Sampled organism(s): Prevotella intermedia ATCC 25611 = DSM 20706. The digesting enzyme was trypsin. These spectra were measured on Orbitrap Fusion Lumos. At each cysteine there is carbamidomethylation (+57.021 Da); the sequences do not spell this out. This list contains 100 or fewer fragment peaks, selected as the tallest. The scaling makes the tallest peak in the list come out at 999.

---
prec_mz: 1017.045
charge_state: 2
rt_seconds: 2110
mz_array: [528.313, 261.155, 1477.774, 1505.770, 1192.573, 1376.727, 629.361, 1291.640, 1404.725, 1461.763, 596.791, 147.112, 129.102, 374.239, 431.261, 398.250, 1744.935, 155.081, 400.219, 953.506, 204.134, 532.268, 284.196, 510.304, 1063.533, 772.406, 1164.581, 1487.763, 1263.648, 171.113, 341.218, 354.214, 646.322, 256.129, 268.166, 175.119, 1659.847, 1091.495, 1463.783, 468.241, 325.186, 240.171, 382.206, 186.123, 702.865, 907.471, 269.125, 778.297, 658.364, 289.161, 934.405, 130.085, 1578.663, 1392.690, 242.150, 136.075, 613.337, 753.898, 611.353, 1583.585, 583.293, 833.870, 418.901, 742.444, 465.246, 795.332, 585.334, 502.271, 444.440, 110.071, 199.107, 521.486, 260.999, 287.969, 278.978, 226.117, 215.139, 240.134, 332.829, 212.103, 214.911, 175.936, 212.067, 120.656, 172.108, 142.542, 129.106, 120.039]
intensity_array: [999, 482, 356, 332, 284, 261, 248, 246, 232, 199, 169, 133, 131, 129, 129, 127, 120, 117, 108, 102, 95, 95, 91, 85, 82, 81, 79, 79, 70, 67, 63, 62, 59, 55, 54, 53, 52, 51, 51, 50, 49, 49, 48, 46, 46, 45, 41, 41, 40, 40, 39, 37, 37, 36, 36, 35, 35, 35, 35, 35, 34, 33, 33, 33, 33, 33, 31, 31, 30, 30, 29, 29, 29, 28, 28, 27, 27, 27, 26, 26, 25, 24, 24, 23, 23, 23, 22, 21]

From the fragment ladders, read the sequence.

With a charge of 2+, the precursor at m/z 1017.045 amounts to 2032.075 Da as a neutral molecule.

y fragments, read from the C-terminus, starting with one water and one proton (19.018):
y1 147.112: +128.094 = K
y2 204.134: +57.022 = G
y3 261.155: +57.021 = G
y4 374.239: +113.084 = L/I
y5 431.261: +57.022 = G
y6 528.313: +97.052 = P
y7 629.361: +101.048 = T
y8 742.444: +113.083 = L/I
Gap from the last y ion to MH+: 1290.64 = a stretch of undetermined residues

b ladder from the N-terminus, baseline proton = 1.007:
b2 242.150: +241.143 = perhaps L/I + Q (order unknown)
b3 398.250: +156.100 = R
b5 658.364: +260.114 = perhaps L/I + M(+15.99), or P + Y (order unknown)
b6 772.406: +114.042 = N
b8 1063.533: +291.127 = perhaps Q + Y (order unknown)
b9 1192.573: +129.040 = E
b10 1291.640: +99.067 = V
b11 1404.725: +113.085 = L/I
b12 1505.770: +101.045 = T
b14 1659.847: +154.077 = perhaps G + P (order unknown)

From these steps alone: [gap 241.143]R[gap 260.114]N[gap 291.127]EVLTPGLGGK. L stands for leucine or isoleucine, which have the same mass.

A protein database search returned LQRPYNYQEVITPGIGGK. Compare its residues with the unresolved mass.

The gap of 241.143 is LQ, calculated 241.143.
The gap of 260.114 is PY, calculated 260.116.
The gap of 291.127 is YQ, calculated 291.122.
Calculated mass 2032.074 Da; observed 2032.075 Da.

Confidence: 0.99
Ions assigned: y1 = 147.112, y2 = 204.134, y3 = 261.155, y4 = 374.239, y5 = 431.261, y6 = 528.313, y7 = 629.361, y8 = 742.444, b2 = 242.150, b3 = 398.250, b5 = 658.364, b6 = 772.406, b8 = 1063.533, b9 = 1192.573, b9++ = 596.791, b10 = 1291.640, b10++ = 646.322, b11 = 1404.725, b11++ = 702.865, b12 = 1505.770, b14 = 1659.847, y1-H2O = 129.102, y1-NH3 = 130.085, y2-H2O = 186.123, y7-H2O = 611.353, b12-H2O = 1487.763, a9 = 1164.581, a10 = 1263.648, a11 = 1376.727, a12 = 1477.774, PG internal = 155.081, GI internal = 171.113, TP internal = 199.107, IT internal = 215.139, TPG internal = 256.129, PGI internal = 268.166, PGIG internal = 325.186, PGIGG internal = 382.206, PYNYQE internal = 795.332, imm Y = 136.075